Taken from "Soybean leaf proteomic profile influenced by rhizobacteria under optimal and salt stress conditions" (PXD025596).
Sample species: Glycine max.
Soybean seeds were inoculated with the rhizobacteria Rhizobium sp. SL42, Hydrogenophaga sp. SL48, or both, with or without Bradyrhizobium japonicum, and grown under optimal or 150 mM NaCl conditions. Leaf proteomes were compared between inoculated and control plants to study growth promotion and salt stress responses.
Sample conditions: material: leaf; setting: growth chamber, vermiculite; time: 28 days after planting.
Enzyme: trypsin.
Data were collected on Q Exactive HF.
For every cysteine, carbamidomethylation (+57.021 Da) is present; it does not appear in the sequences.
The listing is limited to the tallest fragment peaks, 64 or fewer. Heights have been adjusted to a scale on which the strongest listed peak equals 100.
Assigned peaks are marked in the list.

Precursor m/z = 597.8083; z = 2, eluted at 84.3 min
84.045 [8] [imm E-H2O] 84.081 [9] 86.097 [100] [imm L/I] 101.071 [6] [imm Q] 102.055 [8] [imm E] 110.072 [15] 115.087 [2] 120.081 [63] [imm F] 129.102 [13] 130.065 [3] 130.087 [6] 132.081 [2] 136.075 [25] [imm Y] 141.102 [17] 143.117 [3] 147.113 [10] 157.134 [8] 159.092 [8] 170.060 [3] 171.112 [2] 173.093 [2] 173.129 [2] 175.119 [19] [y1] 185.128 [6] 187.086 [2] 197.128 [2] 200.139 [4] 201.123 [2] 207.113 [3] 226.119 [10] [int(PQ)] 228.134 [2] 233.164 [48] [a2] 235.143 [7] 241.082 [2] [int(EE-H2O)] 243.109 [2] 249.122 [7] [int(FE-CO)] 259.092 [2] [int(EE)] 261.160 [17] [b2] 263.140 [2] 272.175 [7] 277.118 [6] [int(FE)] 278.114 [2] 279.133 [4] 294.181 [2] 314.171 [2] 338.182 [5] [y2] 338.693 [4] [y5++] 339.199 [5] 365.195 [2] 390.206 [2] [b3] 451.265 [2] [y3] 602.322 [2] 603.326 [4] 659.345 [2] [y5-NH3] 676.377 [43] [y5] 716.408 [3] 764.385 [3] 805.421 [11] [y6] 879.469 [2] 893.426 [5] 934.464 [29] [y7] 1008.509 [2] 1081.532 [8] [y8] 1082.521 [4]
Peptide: LFEEPQIYR
Match probability: 90%
Modifications: none; Calculated mass: 1193.6081 Da; Precursor error: -5.0 ppm; Explained intensity: 69%; Backbone bonds with an ion: 7 of 8; Measured neutral mass: 1193.602 Da